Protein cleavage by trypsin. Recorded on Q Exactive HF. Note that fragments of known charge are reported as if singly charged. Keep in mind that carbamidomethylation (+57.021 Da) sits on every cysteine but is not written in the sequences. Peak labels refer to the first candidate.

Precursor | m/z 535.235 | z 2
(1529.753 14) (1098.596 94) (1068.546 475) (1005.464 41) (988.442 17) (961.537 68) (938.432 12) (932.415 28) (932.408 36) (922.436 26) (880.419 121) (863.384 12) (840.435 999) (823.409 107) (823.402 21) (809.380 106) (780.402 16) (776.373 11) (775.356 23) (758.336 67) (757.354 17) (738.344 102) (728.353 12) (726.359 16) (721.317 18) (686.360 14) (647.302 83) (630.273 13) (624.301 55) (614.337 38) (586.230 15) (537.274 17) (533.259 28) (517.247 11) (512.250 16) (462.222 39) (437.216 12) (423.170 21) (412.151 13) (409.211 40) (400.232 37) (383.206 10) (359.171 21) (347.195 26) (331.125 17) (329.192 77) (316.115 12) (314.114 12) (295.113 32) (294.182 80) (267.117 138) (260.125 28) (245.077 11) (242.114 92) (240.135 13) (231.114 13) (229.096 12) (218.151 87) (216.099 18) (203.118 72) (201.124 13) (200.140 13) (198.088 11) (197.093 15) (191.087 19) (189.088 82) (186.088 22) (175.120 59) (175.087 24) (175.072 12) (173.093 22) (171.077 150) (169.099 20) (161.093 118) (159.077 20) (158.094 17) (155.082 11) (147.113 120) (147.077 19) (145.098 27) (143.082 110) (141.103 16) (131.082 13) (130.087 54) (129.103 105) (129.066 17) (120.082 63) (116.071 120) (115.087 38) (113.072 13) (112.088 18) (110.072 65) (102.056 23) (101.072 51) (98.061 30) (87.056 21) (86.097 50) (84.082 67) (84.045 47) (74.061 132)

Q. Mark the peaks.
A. 147.11: y1 +K, 218.15: y2 +A, 347.20: y3 +E, 462.22: y4 +D, 533.26: y5 +A, 647.30: y6 +N, 775.36: y7 +Q, 922.44: y8 +F, 295.11: b2 +M[+15.9949]F, 423.17: b3 +Q, 129.10: y1-H2O, 130.09: y1-NH3, 200.14: y2-H2O, 201.12: y2-NH3, 630.27: y6-NH3, 757.35: y7-H2O, 758.34: y7-NH3, 231.11: b2-CH4SO, 359.17: b3-CH4SO, 267.12: a2, 84.05: immonium E-H2O, 84.08: immonium K-NH3, 87.06: immonium N, 101.07: immonium Q, 102.06: immonium E, 120.08: immonium F

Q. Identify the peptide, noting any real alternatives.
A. M[+15.9949]FQNADEAK (99%)

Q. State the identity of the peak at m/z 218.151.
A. m/z 218.151 represents y2, namely the last 2 residues (AK), charge 1+.

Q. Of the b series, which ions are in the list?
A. b2 and b3.

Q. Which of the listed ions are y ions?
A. y1, y2, y3, y4, y5, y6, y7 and y8.

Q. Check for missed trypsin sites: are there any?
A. No.